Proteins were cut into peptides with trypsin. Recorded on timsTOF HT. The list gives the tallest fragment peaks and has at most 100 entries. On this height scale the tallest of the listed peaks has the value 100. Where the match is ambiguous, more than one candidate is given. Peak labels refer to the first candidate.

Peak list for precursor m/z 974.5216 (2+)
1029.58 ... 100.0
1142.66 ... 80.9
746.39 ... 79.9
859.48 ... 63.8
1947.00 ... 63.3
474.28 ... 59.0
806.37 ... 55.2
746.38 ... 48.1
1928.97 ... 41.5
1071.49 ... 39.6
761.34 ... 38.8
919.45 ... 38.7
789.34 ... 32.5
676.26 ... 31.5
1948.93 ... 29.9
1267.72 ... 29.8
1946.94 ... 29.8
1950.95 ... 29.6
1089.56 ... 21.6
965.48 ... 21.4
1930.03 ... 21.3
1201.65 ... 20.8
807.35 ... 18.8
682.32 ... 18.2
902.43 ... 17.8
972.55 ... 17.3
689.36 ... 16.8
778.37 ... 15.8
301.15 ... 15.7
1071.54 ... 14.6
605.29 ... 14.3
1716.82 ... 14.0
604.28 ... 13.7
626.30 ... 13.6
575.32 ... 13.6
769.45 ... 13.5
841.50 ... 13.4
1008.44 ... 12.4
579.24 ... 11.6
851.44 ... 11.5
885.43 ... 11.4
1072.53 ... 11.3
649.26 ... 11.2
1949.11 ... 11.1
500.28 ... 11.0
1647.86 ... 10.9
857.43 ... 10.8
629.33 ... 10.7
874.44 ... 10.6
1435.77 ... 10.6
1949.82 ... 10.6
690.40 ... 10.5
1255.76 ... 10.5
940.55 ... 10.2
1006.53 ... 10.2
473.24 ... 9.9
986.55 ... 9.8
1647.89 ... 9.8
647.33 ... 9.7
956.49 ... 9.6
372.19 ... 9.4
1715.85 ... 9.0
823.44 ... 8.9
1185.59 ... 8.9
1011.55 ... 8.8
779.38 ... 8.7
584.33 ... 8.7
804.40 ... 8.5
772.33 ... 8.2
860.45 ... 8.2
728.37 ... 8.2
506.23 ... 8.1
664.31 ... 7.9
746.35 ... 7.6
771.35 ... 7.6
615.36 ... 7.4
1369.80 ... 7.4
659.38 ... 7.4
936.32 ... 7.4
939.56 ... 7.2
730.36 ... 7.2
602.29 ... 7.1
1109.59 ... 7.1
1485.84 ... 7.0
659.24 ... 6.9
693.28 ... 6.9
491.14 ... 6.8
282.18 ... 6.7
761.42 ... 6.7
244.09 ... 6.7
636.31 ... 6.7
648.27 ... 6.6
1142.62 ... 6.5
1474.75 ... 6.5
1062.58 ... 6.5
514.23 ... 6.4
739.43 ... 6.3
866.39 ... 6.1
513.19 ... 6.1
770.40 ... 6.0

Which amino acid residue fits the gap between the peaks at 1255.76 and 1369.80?
They sit 114.04 apart, and that matches asparagine (N) (residue mass 114.04).

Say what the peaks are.
y4 474.28 | y5 +T 575.32 | y6 +N 689.36 | y7 +G 746.39 | y8 +I 859.48 | y9 +L 972.55 | y10 +G 1029.58 | y11 +L 1142.66 | y12 +I 1255.76 | y13 +N 1369.80 | y15 +YD 1647.86 | b3 +SNV 301.15 | b5 +YD 579.24 | b6 +N 693.28 | b7 +I 806.37 | b8 +L 919.45 | b10 +GL 1089.56 | b14 1474.75 | y7-H2O 728.37 | y10-H2O 1011.55 | b6-NH3 676.26 | b7-NH3 789.34 | b8-NH3 902.43 | b10-H2O 1071.54 | b10-NH3 1072.53 | b11-NH3 1185.59 | a7 778.37

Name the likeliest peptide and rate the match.
SNVYDNILGLIGNTPMVK - confident

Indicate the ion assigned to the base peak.
The signal at m/z 1029.58 corresponds to y10, namely the last 10 residues (GLIGNTPMVK), charge 1+.

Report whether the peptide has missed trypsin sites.
Count: 0.

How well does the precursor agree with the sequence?
Theory gives m/z 974.5141; the error is then +7.7 ppm.